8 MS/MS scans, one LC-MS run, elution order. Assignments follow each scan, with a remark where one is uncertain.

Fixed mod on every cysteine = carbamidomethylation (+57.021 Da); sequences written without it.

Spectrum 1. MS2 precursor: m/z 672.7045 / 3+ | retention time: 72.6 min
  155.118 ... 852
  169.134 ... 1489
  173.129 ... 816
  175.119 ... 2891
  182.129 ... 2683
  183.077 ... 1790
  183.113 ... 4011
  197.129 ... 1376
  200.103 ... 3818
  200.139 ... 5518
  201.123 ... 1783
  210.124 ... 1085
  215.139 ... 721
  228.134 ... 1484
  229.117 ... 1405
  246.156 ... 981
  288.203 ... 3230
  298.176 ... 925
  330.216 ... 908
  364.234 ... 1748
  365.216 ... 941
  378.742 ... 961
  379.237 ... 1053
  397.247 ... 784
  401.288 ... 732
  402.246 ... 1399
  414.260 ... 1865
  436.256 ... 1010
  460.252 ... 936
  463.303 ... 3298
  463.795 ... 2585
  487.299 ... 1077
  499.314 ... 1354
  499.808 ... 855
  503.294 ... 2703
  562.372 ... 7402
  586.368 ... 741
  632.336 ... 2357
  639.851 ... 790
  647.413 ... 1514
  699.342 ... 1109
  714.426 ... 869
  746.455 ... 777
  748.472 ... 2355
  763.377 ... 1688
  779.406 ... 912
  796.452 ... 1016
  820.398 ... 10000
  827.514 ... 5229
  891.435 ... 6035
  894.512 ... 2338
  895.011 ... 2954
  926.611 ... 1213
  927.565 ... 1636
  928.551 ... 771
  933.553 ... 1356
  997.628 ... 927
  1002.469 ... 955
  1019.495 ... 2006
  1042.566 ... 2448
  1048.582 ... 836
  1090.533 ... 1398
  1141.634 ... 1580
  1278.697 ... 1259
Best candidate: LIHVVPPAVAQAGMETGVAR [99%]
Matched peaks: 820.398 y8; 562.372 b5; 891.435 y9; 827.514 b8; 200.103 internal AQ; 463.303 b4; 175.119 y1; 503.294 y5; 463.795 b9++; 632.336 y6; 1019.495 y10; 414.260 b8++; 364.234 b3; 763.377 y7; 169.134 internal VP-CO; 228.134 internal GVA; 402.246 y4; 1090.533 y11; 197.129 internal VP; 499.314 b10++; 436.256 internal PPAVA; 246.156 y2; 378.742 b7++; 1002.469 y10-NH3; 365.216 internal VPPA; 997.628 b10; 330.216 b6++

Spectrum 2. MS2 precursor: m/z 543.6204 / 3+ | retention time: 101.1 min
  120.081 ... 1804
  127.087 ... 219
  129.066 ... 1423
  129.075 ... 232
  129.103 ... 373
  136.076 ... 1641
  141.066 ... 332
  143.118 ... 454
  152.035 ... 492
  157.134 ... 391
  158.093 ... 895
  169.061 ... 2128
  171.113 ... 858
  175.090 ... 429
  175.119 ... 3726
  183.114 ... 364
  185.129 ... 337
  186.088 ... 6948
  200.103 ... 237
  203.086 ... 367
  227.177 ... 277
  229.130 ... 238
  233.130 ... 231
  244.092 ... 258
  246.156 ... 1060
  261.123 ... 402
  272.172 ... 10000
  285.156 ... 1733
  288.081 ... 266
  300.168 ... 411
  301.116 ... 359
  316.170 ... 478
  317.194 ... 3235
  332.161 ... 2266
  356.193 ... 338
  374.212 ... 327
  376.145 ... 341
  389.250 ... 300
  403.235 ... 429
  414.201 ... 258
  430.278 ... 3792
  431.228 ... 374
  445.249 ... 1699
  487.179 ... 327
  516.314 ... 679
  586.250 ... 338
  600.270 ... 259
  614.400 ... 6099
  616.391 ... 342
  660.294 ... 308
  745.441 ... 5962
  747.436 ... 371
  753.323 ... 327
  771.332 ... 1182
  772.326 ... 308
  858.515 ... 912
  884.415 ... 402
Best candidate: GQVADGDQIMALLAAR [99%]
Matched peaks: 186.088 b2; 614.400 y6; 745.441 y7; 430.278 y4; 175.119 y1; 317.194 y3; 169.061 b2-NH3; 285.156 b3; 771.332 b8; 246.156 y2; 158.093 a2; 171.113 internal VA; 316.170 internal IMA; 143.118 internal VA-CO; 175.090 internal MA-CO; 300.168 y3-NH3; 884.415 b9; 157.134 internal AL-CO; 203.086 internal MA; 301.116 internal GDQ; 356.193 b4; 185.129 internal AL; 753.323 b8-H2O; 227.177 internal LL; 288.081 internal DGD; 244.092 internal DQ; 414.201 internal QVAD; 229.130 y2-NH3

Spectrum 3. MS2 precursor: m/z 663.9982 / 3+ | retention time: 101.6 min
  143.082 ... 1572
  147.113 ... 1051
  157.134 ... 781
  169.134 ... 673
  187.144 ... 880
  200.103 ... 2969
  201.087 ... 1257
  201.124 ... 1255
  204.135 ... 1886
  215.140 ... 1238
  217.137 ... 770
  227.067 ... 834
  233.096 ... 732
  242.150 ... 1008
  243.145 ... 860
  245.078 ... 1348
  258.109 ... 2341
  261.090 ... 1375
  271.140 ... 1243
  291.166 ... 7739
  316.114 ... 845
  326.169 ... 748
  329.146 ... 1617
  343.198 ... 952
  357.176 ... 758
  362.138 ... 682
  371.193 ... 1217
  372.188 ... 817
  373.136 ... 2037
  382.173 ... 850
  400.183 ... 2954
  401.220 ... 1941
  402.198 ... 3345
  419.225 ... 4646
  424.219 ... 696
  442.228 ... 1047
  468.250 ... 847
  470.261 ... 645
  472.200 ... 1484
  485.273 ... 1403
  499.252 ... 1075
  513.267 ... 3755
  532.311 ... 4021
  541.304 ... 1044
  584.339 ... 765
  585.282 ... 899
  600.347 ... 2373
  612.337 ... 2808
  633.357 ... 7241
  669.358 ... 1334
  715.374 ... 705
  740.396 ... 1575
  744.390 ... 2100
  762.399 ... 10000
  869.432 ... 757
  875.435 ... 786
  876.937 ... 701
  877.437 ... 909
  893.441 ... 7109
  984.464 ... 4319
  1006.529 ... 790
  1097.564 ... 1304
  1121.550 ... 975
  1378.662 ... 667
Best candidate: AAGAEIVGAEDLMETIQSGK [99%]
Matched peaks: 762.399 y7; 291.166 y3; 633.357 y6; 893.441 y8; 419.225 y4; 984.464 b11; 532.311 y5; 513.267 b6; 402.198 y4-NH3; 200.103 b3; 400.183 b5; 612.337 b7; 258.109 internal GAE; 744.390 y7-H2O; 373.136 internal GAED; 204.135 y2; 329.146 internal AGAE; 740.396 b9; 143.082 b2; 485.273 a6; 261.090 internal ME; 245.078 internal ED; 669.358 b8; 201.087 internal AE; 271.140 b4; 215.140 internal TI; 371.193 internal GAEI; 147.113 y1; 242.150 internal IQ; 1121.550 y10; 343.198 internal TIQ; 187.144 internal TI-CO; 243.145 a4; 382.173 b5-H2O; 316.114 internal AED; 227.067 internal ED-H2O; 372.188 a5; 1006.529 y9; 875.435 y8-H2O; 584.339 a7; 357.176 internal VGAE; 869.432 b10; 233.096 internal ME-CO; 362.138 internal MET; 1378.662 y13

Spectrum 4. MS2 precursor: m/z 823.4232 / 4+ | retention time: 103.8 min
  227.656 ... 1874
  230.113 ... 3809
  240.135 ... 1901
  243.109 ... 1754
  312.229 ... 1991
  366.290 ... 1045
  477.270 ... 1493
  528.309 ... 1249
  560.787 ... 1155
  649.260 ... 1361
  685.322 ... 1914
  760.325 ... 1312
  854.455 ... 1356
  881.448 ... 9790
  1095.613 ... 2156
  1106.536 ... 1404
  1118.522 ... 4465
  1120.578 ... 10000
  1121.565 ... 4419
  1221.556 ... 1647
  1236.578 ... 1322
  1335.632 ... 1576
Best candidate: LVTDVTGPAVAALVQDYNQSQPAAPVATAQASH [60%]; or something else [40%]
Matched peaks: 1120.578 y12; 881.448 y9; 1095.613 b12; 685.322 y7; 240.135 internal PAA; 243.109 y2; 854.455 b9; 528.309 b5; 560.787 y12++

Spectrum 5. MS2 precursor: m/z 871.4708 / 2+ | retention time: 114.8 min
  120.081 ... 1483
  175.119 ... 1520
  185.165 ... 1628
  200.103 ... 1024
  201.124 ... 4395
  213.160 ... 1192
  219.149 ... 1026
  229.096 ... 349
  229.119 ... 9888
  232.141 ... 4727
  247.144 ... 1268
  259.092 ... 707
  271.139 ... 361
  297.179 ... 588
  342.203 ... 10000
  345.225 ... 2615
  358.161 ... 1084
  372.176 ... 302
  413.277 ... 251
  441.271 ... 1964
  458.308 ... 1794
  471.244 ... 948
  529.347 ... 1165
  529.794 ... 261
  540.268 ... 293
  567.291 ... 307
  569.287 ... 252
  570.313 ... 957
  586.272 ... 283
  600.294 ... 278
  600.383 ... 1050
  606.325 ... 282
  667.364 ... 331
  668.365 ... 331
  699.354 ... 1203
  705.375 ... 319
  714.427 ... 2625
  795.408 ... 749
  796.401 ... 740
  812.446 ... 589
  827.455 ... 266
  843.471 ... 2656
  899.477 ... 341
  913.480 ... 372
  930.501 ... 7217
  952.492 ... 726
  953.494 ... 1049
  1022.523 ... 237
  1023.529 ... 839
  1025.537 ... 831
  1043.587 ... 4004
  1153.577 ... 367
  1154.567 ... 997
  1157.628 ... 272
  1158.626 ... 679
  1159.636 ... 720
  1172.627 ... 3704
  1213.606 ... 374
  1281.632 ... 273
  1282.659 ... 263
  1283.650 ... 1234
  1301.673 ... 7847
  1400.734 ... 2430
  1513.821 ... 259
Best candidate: DILVEELSENAALLGR [99%]
Matched peaks: 342.203 b3; 229.119 b2; 1301.673 y12; 930.501 y9; 232.141 y2; 201.124 a2; 1043.587 y10; 1172.627 y11; 843.471 y8; 714.427 y7; 345.225 y3; 1400.734 y13; 441.271 b4; 458.308 y4; 185.165 internal LV-CO; 175.119 y1; 1283.650 y12-H2O; 699.354 b6; 213.160 internal LV; 529.347 y5; 358.161 internal VEE; 600.383 y6; 570.313 b5; 471.244 internal LVEE; 259.092 internal EE; 812.446 b7; 1213.606 b11; 913.480 y9-NH3; 899.477 b8; 372.176 internal EEL; 1513.821 y14; 413.277 a4

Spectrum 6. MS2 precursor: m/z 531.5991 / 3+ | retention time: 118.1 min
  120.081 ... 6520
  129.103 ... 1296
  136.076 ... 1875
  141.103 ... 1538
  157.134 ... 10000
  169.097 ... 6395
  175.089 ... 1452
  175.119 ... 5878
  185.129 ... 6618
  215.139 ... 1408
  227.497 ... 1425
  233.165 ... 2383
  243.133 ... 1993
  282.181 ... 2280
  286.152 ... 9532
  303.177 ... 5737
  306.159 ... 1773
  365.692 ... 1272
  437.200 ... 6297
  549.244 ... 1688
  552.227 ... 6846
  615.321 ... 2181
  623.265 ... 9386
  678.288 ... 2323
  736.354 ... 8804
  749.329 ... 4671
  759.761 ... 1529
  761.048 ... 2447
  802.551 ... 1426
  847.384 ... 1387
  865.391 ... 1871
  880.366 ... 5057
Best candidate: LFGEPALELADMMR [99%]
Matched peaks: 157.134 internal AL-CO; 623.265 y5; 736.354 y6; 552.227 y4; 185.129 internal AL; 120.081 immonium F; 169.097 internal PA; 437.200 y3; 175.119 y1; 233.165 a2; 282.181 internal PAL; 243.133 internal LE; 865.391 y7; 306.159 y2; 141.103 internal PA-CO; 215.139 internal LE-CO; 847.384 y7-H2O

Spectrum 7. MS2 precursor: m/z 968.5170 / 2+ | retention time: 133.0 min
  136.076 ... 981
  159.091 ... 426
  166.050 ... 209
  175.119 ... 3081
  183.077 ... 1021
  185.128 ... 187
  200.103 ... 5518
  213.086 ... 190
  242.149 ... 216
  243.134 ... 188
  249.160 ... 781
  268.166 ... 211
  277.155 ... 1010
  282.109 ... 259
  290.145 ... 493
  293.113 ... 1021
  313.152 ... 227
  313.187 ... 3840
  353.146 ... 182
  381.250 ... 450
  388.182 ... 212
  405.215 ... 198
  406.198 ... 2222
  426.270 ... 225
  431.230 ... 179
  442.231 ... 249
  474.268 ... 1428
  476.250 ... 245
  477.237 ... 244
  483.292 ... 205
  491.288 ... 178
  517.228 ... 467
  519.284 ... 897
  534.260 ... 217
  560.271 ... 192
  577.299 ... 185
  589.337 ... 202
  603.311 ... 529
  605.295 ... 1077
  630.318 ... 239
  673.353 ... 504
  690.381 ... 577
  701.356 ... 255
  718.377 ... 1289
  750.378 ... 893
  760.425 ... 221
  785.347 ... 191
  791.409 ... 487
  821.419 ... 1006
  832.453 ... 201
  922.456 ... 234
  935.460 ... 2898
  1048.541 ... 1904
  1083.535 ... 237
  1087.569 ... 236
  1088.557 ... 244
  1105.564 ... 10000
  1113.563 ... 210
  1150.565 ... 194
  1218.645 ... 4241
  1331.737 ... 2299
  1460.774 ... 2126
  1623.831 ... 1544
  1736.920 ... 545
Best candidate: AQLYELIGLNAFEALDR [99%]
Matched peaks: 1105.564 y10; 200.103 b2; 1218.645 y11; 313.187 b3; 175.119 y1; 935.460 y8; 1331.737 y12; 406.198 internal LYE; 1460.774 y13; 1048.541 y9; 1623.831 y14; 474.268 y4; 718.377 b6; 605.295 b5; 293.113 internal YE; 183.077 b2-NH3; 277.155 internal LY; 821.419 y7; 136.076 immonium Y; 519.284 internal LYEL; 750.378 y6; 249.160 internal LY-CO; 690.381 a6; 1736.920 y15; 603.311 y5; 290.145 y2; 701.356 b6-NH3; 476.250 b4; 534.260 internal QLYE; 242.149 internal QL; 405.215 internal QLY; 243.134 internal EL; 185.128 internal AL; 577.299 a5

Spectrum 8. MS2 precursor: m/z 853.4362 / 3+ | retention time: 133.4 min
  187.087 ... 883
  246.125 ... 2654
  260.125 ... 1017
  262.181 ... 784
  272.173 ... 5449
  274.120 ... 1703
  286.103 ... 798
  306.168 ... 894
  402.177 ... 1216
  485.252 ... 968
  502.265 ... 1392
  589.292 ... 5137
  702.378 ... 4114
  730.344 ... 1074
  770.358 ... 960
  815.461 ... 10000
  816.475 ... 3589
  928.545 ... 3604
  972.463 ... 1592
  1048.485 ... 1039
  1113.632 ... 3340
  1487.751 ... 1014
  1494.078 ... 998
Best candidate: SWAGISDAIAVTDSAGQIILSTEPR [90%]
Matched peaks: 815.461 y7; 272.173 y2; 589.292 y5; 702.378 y6; 928.545 y8; 1113.632 y10; 246.125 a2; 274.120 b2; 972.463 b10; 502.265 y4; 402.177 b4; 1487.751 y14; 770.358 b8-H2O

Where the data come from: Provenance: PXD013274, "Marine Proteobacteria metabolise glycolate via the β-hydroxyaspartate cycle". Organism of origin: Paracoccus denitrificans PD1222. Conditions of this sample: strain: PD1222; material: cells; time: mid-exponential phase; extract: SDS lysate, tryptic peptides (SP3). Digested with trypsin. Mass spectrometer used: Q Exactive.